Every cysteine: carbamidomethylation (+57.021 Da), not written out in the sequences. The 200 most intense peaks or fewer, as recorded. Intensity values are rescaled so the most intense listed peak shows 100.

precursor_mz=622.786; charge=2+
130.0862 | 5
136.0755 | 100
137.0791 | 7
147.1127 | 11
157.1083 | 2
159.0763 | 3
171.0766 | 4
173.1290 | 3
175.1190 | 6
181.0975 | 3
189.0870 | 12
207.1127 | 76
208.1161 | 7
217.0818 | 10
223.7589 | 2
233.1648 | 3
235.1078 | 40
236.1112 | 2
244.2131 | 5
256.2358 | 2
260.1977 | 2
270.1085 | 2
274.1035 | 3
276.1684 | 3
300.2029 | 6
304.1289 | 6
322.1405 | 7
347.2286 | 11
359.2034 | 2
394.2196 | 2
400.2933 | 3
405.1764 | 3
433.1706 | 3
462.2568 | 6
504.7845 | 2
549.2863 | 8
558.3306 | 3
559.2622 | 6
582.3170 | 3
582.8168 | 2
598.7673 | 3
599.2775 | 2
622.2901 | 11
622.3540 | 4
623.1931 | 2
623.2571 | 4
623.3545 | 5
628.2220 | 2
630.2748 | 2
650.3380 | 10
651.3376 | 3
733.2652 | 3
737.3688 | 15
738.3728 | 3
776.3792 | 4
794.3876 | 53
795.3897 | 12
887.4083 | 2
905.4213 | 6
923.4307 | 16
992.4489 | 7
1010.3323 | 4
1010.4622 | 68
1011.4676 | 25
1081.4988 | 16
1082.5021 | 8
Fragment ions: 130.0862 y1-17, 136.0755 imm Y, 137.0791 imm Y iso1, 147.1127 y1, 159.0763 AS internal, 171.0766 ST-18 internal, 189.0870 ST internal, 207.1127 a2, 208.1161 a2 iso1, 217.0818 SE internal, 235.1078 b2, 236.1112 b2 iso1, 260.1977 y2, 274.1035 SEG internal, 304.1289 b3-18, 322.1405 b3, 347.2286 y3, 433.1706 b4-18, 462.2568 y4, 549.2863 y5, 650.3380 y6, 651.3376 y6 iso1, 737.3688 y7, 738.3728 y7 iso1, 776.3792 y8-18, 794.3876 y8, 795.3897 y8 iso1, 905.4213 y9-18, 923.4307 y9, 992.4489 y10-18, 1010.4622 y10, 1011.4676 y10 iso1, 1081.4988 y11, 1082.5021 y11 iso1
Plausible peptides:
  YASEGSTSDSLK: confident, 99%
Monoisotopic mass: 1243.5568 Da | Matched intensity: 84% | Organism: Entamoeba histolytica | Order not fixed by the main ion series: none

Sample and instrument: The sample under study is from Entamoeba histolytica HM-1:IMSS. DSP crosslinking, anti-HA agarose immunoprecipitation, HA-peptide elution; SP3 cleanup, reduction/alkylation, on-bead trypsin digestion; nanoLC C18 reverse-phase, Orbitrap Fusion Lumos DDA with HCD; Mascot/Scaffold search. The sample: strain: HM-1:IMSS; material: trophozoites; genotype: HA-EhRacM overexpression; treatment: DSP crosslinking; medium: BIS medium; extract: anti-HA co-immunoprecipitation eluate. Protease used: trypsin. Data acquired on Orbitrap Fusion Lumos.